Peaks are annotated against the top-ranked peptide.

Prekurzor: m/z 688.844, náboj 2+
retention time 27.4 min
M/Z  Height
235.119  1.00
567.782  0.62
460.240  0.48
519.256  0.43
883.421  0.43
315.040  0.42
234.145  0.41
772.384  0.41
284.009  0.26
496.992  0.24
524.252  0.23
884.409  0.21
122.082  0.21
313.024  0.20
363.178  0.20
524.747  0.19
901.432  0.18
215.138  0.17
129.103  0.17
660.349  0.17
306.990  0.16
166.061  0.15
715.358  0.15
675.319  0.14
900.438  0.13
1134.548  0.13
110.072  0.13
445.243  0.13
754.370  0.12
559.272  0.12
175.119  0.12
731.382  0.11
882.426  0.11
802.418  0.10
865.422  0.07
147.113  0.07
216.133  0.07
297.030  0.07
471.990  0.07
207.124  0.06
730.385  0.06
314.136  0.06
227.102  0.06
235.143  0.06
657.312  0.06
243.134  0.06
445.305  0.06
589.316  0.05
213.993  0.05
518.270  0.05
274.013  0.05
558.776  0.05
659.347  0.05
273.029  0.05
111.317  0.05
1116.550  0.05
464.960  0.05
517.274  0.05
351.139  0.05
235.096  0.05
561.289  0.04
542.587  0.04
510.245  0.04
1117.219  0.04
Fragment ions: 110.072 (Imm-H), 129.103 (y1-H2O), 147.113 (y1), 207.124 (internal PH-CO), 215.138 (a2), 216.133 (y2-H2O), 227.102 (internal EP), 234.145 (y2), 235.119 (internal PH), 243.134 (b2), 314.136 (internal PES), 363.178 (internal PHQ), 460.240 (y4), 510.245 (y10-H2O²⁺), 519.256 (y10²⁺), 558.776 (y11-H2O²⁺), 559.272 (y11-NH3²⁺), 561.289 (y5), 567.782 (y11²⁺), 715.358 (y7), 754.370 (y8-H2O), 772.384 (y8), 882.426 (y9-H2O), 883.421 (y9-NH3), 900.438 (y9), 1116.550 (y11-H2O), 1134.548 (y11)
Match: LEPHQGPGTPESK
Confidence: 99%
Could also be: none found
Mods: none | Formula: C59H93N17O21 | Share of listed intensity explained: 57% | Bond coverage: 9 of 12 | Order not shown by the fragments: L1-E2, P7-G8, P10-E11

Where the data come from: This sample is of Homo sapiens origin. The technique used to fragment the peptides was HCD.